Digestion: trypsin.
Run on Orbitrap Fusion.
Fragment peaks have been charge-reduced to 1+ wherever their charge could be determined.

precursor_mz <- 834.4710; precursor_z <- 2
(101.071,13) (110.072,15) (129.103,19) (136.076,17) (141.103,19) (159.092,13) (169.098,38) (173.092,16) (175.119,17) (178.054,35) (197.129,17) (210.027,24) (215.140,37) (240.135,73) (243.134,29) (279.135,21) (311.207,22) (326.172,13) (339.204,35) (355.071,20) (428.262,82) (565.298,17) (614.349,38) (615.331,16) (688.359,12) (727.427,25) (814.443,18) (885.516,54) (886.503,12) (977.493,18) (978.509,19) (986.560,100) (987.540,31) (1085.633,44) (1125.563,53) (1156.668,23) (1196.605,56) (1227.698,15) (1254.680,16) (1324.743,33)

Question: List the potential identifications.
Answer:
  ELTPAAVTGTLSVPVGR	confident

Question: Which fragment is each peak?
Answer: internal PA-CO 141.103; internal PA 169.098; y1 175.119; internal VP 197.129; a2 215.140; internal PAA 240.135; b2 243.134; b3-H2O 326.172; internal PAAV 339.204; y4 428.262; b6-H2O 565.298; y13++ 614.349; y9 885.516; y10 986.560; y11 1085.633; y12 1156.668; y13 1227.698; y14 1324.743

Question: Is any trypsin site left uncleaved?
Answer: Missed sites: 0.

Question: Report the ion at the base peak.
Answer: The signal at m/z 986.560 is annotated y10: the last 10 residues (TGTLSVPVGR), charge 1+.